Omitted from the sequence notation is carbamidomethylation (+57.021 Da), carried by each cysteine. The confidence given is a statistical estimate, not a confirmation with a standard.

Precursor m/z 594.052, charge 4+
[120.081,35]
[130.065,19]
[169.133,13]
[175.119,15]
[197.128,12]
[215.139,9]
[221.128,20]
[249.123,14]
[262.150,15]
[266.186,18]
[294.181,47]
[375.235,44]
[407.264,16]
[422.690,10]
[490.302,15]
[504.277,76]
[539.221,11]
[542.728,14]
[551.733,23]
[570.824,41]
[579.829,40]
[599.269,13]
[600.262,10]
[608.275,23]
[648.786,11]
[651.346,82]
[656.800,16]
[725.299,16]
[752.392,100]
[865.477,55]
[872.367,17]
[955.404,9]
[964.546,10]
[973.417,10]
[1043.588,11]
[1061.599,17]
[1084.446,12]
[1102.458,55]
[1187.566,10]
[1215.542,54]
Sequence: SGQEHWFTELPPVLTFELSR - 0.99
Modified residues: none
Calculated monoisotopic mass: 2372.1801 Da
Bond coverage: 15 of 19
Taxon: Homo sapiens
Observed mass: 2372.179 Da
Stretches of unproven order: S1-H5
Fragment annotation:
[120.081,35] F immonium
[130.065,19] unknown
[169.133,13] int PV-CO
[175.119,15] y1
[197.128,12] int PV
[215.139,9] int LT
[221.128,20] int FT-CO
[249.123,14] int FT
[262.150,15] y2
[266.186,18] unknown
[294.181,47] int PPV
[375.235,44] y3
[407.264,16] int LPPV
[422.690,10] unknown
[490.302,15] unknown
[504.277,76] y4
[539.221,11] b5
[542.728,14] b9-H2O++
[551.733,23] b9++
[570.824,41] y10-H2O++
[579.829,40] y10++
[599.269,13] b10-H2O++
[600.262,10] unknown
[608.275,23] b10++
[648.786,11] unknown
[651.346,82] y5
[656.800,16] b11++
[725.299,16] b6
[752.392,100] y6
[865.477,55] y7
[872.367,17] b7
[955.404,9] b8-H2O
[964.546,10] y8
[973.417,10] b8
[1043.588,11] y9-H2O
[1061.599,17] y9
[1084.446,12] b9-H2O
[1102.458,55] b9
[1187.566,10] unknown
[1215.542,54] b10

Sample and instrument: The analysed material came from Homo sapiens. Peptides were produced with trypsin as the protease. Ion dissociation was performed by HCD.